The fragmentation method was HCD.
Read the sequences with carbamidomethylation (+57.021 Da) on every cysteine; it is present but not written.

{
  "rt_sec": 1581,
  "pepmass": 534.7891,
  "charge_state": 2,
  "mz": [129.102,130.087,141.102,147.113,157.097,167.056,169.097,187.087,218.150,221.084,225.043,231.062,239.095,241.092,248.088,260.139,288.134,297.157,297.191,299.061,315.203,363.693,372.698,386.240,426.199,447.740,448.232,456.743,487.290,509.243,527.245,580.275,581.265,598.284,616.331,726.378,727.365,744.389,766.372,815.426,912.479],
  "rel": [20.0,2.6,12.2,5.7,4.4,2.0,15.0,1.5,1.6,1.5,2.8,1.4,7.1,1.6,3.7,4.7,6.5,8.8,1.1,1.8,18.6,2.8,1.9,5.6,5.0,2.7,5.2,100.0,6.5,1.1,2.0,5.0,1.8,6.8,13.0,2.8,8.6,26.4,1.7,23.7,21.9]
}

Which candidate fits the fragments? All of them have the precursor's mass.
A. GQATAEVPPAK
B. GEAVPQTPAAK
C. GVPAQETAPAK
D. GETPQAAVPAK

Option: C; peptide: GVPAQETAPAK.

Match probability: 99%
Peak labels: 456.743 -> y9++, 744.389 -> y7, 815.426 -> y8, 912.479 -> y9, 129.102 -> a2, 315.203 -> y3, 169.097 -> PA internal, 616.331 -> y6, 141.102 -> PA-CO internal, 297.157 -> PAQ internal, 727.365 -> y7-NH3, 598.284 -> PAQETA internal, 487.290 -> y5, 147.113 -> y1, 386.240 -> y4, 448.232 -> y9-NH3++, 426.199 -> PAQE internal, 157.097 -> b2, 726.378 -> y7-H2O, 363.693 -> y7-H2O++, 447.740 -> y9-H2O++, 130.087 -> y1-NH3, 527.245 -> PAQET internal, 372.698 -> y7++, 218.150 -> y2, 297.191 -> y3-H2O